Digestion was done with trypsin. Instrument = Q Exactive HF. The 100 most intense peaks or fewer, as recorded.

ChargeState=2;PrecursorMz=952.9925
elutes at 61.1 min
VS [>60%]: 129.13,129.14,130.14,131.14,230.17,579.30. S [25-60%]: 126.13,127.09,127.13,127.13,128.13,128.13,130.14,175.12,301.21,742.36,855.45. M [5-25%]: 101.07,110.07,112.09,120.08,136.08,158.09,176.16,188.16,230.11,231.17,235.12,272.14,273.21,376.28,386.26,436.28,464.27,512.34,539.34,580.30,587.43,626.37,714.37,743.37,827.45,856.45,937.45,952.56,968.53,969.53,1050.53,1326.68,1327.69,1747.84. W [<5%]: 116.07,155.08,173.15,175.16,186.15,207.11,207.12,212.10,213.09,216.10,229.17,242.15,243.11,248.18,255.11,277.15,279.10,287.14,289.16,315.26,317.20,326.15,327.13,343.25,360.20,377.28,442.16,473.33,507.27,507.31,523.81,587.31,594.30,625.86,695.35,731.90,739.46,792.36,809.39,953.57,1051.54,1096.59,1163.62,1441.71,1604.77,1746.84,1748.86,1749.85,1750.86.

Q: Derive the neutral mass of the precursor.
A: First m/z − 1.00728, then × 2: 1903.970 Da.

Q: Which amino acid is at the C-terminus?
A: Arginine, i.e. R.

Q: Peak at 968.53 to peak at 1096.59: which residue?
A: That is a gap of 128.06, so it matches glutamine (Q) (residue mass 128.06).

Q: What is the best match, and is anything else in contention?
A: [TMT6plex]-AYDYLIQNTSFANR (99%)

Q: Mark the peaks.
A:
y1 175.12
y2 289.16
y3 360.20
y4 507.27
y5 594.30
y6 695.35
y7 809.39
y8 937.45
y9 1050.53
y10 1163.62
y11 1326.68
y12 1441.71
y13 1604.77
b1 301.21
b2 464.27
b3 579.30
b4 742.36
b5 855.45
b6 968.53
b7 1096.59
y1-NH3 158.09
y2-NH3 272.14
y7-NH3 792.36
a1 273.21
a2 436.28
a4 714.37
a5 827.45
int. NT 216.10
int. IQ 242.15
int. QN 243.11
int. YL 277.15
int. YD 279.10
int. YDY 442.16
imm Q 101.07
imm R-NH3 112.09
imm F 120.08
imm Y 136.08
whole tag 230.17
reporter 126.13
reporter 127.13
reporter 127.13
reporter 128.13
reporter 128.13
reporter 129.13
reporter 129.14
reporter 130.14
reporter 130.14
reporter 131.14
whole tag M+1 231.17
b3 M+1 580.30
b4 M+1 743.37
b5 M+1 856.45
b6 M+1 969.53
y9 M+1 1051.54
y11 M+1 1327.69

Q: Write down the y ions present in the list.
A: y1, y2, y3, y4, y5, y6, y7, y8, y9, y10, y11, y12 and y13.